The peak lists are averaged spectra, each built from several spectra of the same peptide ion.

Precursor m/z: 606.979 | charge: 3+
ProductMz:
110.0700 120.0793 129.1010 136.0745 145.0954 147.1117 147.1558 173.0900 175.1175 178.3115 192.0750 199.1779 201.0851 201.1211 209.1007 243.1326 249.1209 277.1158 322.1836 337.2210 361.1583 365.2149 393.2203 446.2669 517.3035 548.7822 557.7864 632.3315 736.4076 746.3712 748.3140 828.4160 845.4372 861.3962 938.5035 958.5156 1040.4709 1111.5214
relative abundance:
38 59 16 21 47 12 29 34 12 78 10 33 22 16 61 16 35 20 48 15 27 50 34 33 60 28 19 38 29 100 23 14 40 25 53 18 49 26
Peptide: AEFGEVDILVNN[Deamidated]AGITR (prob. 0.98)
Formula: C79H127N21O28 | Calculated monoisotopic mass: 1817.9159 Da | Share of listed intensity explained: 37% | Backbone bonds with an ion: 9 of 16 | Organism: Escherichia coli
Ions assigned:
* 120.0793 = imm. F
* 173.0900 = a2
* 175.1175 = y1
* 201.0851 = b2
* 446.2669 = y4
* 517.3035 = y5
* 632.3315 = y6
* 746.3712 = y7
* 748.3140 = b7
* 828.4160 = y8-17
* 845.4372 = y8
* 861.3962 = b8
* 958.5156 = y9

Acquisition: The biological source of the sample is Escherichia coli. Fragmentation mode: HCD.